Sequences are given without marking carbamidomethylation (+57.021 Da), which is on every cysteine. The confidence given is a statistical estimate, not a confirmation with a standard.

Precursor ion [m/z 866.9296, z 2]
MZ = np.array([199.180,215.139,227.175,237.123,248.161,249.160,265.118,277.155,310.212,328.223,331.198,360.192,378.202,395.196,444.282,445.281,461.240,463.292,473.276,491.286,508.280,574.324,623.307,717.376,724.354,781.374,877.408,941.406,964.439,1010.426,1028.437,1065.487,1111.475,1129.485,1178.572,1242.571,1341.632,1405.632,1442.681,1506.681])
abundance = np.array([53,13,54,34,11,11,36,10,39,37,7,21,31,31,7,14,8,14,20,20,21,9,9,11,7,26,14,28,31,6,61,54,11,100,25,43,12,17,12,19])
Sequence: LLTYLTSCGTDIM(+15.99)TK
Reliability: high, 99%
Lower-ranked matches: n/a
Mods: oxidation on M13
Elemental formula: C74H125N17O26S2
Calculated mass: 1731.8423 Da
Share of listed intensity explained: 97%
Backbone bonds with an ion: 12 of 14
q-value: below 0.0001
From protein: Uncharacterized protein (EHI_178650, C4LUS9)
Taxon: Entamoeba histolytica
Observed mass: 1731.845 Da
Peak labels: y10+ (1129.485) | y9+ (1028.437) | b2+ (227.175) | y10-CH4SO+ (1065.487) | a2+ (199.180) | y11+ (1242.571) | b3-H2O+ (310.212) | b3+ (328.223) | internal TY (265.118) | internal TY-CO (237.123) | y3+ (395.196) | y9-CH4SO+ (964.439) | internal LTY (378.202) | y8+ (941.406) | y7+ (781.374) | y11-CH4SO+ (1178.572) | y4+ (508.280) | internal LTY-H2O (360.192) | b4-H2O+ (473.276) | b4+ (491.286) | y13+ (1506.681) | y12+ (1405.632) | a4+ (463.292) | y8-CH4SO+ (877.408) | internal LT (215.139) | y13-CH4SO+ (1442.681) | y12-CH4SO+ (1341.632) | y10-H2O+ (1111.475) | y2+ (248.161) | y7-CH4SO+ (717.376) | internal YL-CO (249.160) | internal YL (277.155) | y5+ (623.307) | y6+ (724.354) | y4-CH4SO+ (444.282) | y3-CH4SO+ (331.198) | y9-H2O+ (1010.426)

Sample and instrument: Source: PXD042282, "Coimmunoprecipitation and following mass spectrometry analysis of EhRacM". Derived from Entamoeba histolytica HM-1:IMSS. Experimental condition: strain: HM-1:IMSS; material: trophozoites; genotype: HA-EhRacM overexpression; treatment: DSP crosslinking; medium: BIS medium; extract: anti-HA co-immunoprecipitation eluate. The digest was prepared with trypsin. MS used: Orbitrap Fusion Lumos.